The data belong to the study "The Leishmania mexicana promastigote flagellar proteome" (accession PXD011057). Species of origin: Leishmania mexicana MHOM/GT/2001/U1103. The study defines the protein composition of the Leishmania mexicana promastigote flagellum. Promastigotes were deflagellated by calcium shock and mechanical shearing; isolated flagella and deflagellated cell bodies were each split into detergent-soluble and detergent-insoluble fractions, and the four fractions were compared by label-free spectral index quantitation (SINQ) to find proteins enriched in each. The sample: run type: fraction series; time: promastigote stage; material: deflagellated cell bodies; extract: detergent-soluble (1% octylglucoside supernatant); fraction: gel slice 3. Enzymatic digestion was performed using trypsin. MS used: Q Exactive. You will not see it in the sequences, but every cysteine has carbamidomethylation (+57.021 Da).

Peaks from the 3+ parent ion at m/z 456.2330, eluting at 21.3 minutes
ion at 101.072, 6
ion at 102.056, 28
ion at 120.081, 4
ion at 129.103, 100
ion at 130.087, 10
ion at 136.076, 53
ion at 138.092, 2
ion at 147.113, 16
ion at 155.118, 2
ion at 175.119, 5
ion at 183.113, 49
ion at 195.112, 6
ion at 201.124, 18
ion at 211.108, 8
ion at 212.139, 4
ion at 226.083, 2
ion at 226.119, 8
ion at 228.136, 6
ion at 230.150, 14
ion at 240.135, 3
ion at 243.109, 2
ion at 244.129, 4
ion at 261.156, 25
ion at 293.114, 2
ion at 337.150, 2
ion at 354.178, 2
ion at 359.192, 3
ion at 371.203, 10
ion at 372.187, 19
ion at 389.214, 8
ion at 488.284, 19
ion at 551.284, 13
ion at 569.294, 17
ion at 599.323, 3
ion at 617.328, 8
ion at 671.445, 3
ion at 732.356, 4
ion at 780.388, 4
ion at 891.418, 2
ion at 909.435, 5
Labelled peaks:
ion	m/z
y1-H2O	129.103
immonium Y	136.076
a1	102.056
y2	261.156
y4	488.284
y3-NH3	372.187
a2	201.124
b5-H2O	569.294
y1	147.113
int(TK)	230.150
y1-NH3	130.087
y3-H2O	371.203
y3	389.214
b2-H2O	211.108
y5	617.328
y3^2	195.112
int(VQ)	228.136
immonium Q	101.072
y7	909.435
b6-H2O	732.356
y2-NH3	244.129
int(TK-H2O)	212.139
y6	780.388
int(TKE)	359.192
y5-H2O	599.323
int(QN)	243.109
y7-H2O	891.418
int(EY)	293.114
Plausible peptides:
  EVTKEYEVQNK (confident)
Mods: none
Elemental formula: C59H95N15O22
Theoretical neutral mass: 1365.6776 Da
Precursor error: -0.3 ppm
Share of listed intensity explained: 81%
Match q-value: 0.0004
Neutral mass: 1365.677 Da